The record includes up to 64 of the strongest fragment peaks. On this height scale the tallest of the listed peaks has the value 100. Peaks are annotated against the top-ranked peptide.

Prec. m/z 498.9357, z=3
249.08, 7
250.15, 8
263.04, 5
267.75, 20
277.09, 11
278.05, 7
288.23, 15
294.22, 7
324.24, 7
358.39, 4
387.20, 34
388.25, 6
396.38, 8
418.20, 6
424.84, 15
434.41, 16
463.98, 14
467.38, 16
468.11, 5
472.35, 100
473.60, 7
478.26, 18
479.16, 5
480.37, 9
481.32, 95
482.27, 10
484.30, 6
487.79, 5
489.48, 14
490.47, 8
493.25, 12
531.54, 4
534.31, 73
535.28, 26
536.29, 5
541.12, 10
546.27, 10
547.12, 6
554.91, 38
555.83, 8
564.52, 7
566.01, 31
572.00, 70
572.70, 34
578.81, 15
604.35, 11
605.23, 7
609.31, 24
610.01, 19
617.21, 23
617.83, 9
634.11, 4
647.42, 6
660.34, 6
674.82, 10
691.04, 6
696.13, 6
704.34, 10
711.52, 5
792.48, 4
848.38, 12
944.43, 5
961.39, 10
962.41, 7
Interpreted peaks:
  288.23 y2
  387.20 y3
  534.31 y4
  267.75 y4++
  647.42 y5
  324.24 y5++
  704.34 y6
  418.20 y7++
  531.54 y9++
  609.31 y10++
  691.04 y11++
  660.34 b5
  396.38 b6++
  848.38 b7
  424.84 b7++
  961.39 b8
  481.32 b8++
  554.91 b9++
  604.35 b10++
  944.43 b8-NH3
  472.35 b8-H2O++
  250.15 a2
  493.25 p-H2O+++
  388.25 y3 iso1
  535.28 y4 iso1
  962.41 b8 iso1
Possible identities:
- NYRPEMGLFVIR (prob. 99%)
Modifications: none; Molecular formula: C68H107N19O17S; Theoretical neutral mass: 1493.7813 Da; Error: +2.7 ppm; Bond coverage: 9 of 11; Neutral mass: 1493.785 Da; Stretches of unproven order: P4-E5, I11-R12

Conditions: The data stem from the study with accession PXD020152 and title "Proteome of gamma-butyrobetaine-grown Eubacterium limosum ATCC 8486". The sample comes from Eubacterium limosum. Recorded for this sample: strain: ATCC 8486; genome: CP019962.1; material: cells; treatment: gamma-butyrobetaine as growth substrate; dose: 50 mM; medium: defined anaerobic low salt medium. Peptides were generated by digestion with trypsin. Mass spectrometer used: Orbitrap Fusion. Fragment m/z values are accurate only to about 0.5.